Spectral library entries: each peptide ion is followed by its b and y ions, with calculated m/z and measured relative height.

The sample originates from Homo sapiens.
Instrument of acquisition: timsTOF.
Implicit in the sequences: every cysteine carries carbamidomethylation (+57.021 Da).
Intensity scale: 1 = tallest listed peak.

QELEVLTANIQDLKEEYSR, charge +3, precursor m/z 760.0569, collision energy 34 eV
213.111	0.50 <y3^2>
258.108	0.41 <b2>
371.193	0.18 <b3>
425.214	0.05 <y3>
462.743	0.56 <y7^2>
500.235	0.21 <b4>
554.257	0.18 <y4>
584.286	0.37 <y9^2>
683.299	0.27 <y5>
697.849	0.69 <y11^2>
712.388	0.56 <b6>
733.368	0.52 <y12^2>
783.892	0.30 <y13^2>
811.394	0.46 <y6>
840.434	1.00 <y14^2>
889.968	0.27 <y15^2>
954.489	0.52 <y16^2>
1011.031	0.25 <y17^2>
1039.505	0.42 <y8>
1052.526	0.32 <b18^2>
1075.552	0.46 <y18^2>

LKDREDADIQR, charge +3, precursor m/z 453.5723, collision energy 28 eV
303.178	0.36 <y2>
416.262	0.36 <y3>
501.752	0.48 <y8^2>
531.289	0.43 <y4>
559.265	0.52 <y9^2>
602.326	0.27 <y5>
623.313	1.00 <y10^2>
642.357	0.30 <b5>
717.353	0.38 <y6>
846.395	0.28 <y7>
943.448	0.35 <b8>
1056.532	0.19 <b9>

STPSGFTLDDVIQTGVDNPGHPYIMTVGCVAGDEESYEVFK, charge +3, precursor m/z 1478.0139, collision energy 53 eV
393.250	0.55 <y3>
791.393	0.20 <b8>
895.401	0.23 <y16^2>
906.420	1.00 <b9>
1120.516	0.46 <b11>
1372.647	0.96 <b26^2>
1407.623	0.49 <y25^2>
1532.657	0.80 <y13>
1600.221	0.78 <y29^2>

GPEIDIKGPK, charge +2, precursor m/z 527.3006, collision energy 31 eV
284.124	0.41 <b3>
397.208	1.00 <b4>
657.393	0.97 <y6>
753.414	0.23 <b7>
770.477	0.65 <y7>
810.436	0.16 <b8>
899.520	0.33 <y8>

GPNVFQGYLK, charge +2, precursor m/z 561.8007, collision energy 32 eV
260.197	0.29 <y2>
269.124	0.26 <b3>
368.193	0.29 <b4>
423.260	0.24 <y3>
480.282	0.40 <y4>
515.261	0.23 <b5>
608.340	0.23 <y5>
643.320	0.26 <b6>
700.341	0.37 <b7>
755.409	1.00 <y6>
854.477	0.33 <y7>
968.520	0.05 <y8>

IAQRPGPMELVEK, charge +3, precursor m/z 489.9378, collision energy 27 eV
276.155	1.00 <y2>
375.224	0.38 <y3>
488.308	0.20 <y4>
500.263	0.35 <y9^2>
566.341	0.76 <b5>
578.313	0.60 <y10^2>
596.829	0.53 <b11^2>
623.362	0.47 <b6>
642.342	0.53 <y11^2>
677.861	0.74 <y12^2>
748.391	0.31 <y6>
845.444	0.26 <y7>
980.498	0.31 <b9>
1093.582	0.22 <b10>
1192.651	0.43 <b11>

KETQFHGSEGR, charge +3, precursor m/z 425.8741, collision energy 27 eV
321.651	0.75 <y6^2>
395.186	0.62 <y7^2>
448.215	0.34 <y4>
505.237	0.31 <y5>
509.739	0.57 <y9^2>
574.260	1.00 <y10^2>
634.320	0.21 <b5>
642.295	1.00 <y6>
771.378	0.67 <b6>
789.364	0.56 <y7>

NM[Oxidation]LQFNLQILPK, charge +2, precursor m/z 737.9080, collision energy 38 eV
244.166	0.93 <y2>
262.086	0.90 <b2>
357.250	1.00 <y3>
375.170	0.29 <b3>
470.334	0.86 <y4>
503.228	0.79 <b4>
598.392	0.74 <y5>
650.297	0.77 <b5>
711.476	0.58 <y6>
764.340	0.68 <b6>
825.519	0.57 <y7>
972.588	0.68 <y8>
1005.482	0.12 <b8>
1100.646	0.77 <y9>
1213.730	0.42 <y10>

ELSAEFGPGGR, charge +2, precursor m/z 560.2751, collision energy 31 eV
243.134	0.64 <b2>
386.215	0.48 <y4>
401.203	0.44 <b4>
443.236	0.78 <y5>
530.246	0.44 <b5>
590.305	0.43 <y6>
719.347	0.31 <y7>
790.384	0.22 <y8>
877.416	1.00 <y9>